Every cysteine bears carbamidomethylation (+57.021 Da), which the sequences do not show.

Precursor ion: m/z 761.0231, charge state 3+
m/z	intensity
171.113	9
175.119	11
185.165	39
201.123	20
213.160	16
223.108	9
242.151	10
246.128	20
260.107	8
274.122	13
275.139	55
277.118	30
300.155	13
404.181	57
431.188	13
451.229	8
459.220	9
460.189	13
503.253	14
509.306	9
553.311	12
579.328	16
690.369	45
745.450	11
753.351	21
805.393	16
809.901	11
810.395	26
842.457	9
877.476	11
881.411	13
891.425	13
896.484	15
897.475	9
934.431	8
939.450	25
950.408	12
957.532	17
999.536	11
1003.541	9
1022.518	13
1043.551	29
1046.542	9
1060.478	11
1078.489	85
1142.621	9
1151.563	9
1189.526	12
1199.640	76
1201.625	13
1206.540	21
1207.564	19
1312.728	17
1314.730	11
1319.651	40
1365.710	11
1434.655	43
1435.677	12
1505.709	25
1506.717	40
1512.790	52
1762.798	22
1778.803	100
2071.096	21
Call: (+27.99)-VFEVCLADLQGSEDHSYRK
Confidence in the match: high, 85%
Next best: something else, very low, 15%
Mods: formylation on the N-terminus
Formula: C98H149N27O34S
Precursor error: -0.3 ppm
Intensity explained: 55%
Bonds covered: 13 of 18
Protein: Small ribosomal subunit protein eS1 (RPS1, P40910)
Residues: 65-83
Taxon: Candida albicans
Order not shown by the fragments: V1-F2, G11-S12, S16-K19
Assigned peaks: 553.311 -> y4, 690.369 -> y5, 805.393 -> y6, 934.431 -> y7, 1078.489 -> y9, 1206.540 -> y10, 1319.651 -> y11, 1434.655 -> y12, 1505.709 -> y13, 753.351 -> y13 2+, 809.901 -> y14 2+, 1778.803 -> y15, 939.450 -> y16 2+, 275.139 -> b2, 404.181 -> b3, 503.253 -> b4, 1060.478 -> y9-H2O, 1189.526 -> y10-NH3, 881.411 -> y15-NH3 2+, 242.151 -> int(LQ), 246.128 -> int(CL-CO), 260.107 -> int(VC), 274.122 -> int(CL), 277.118 -> int(FE), 300.155 -> int(LAD), 460.189 -> int(CLAD), 1506.717 -> y13 iso1

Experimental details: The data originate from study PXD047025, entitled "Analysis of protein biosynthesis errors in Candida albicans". The sample material stems from Candida albicans. Protease used: trypsin. Instrument used: Q Exactive.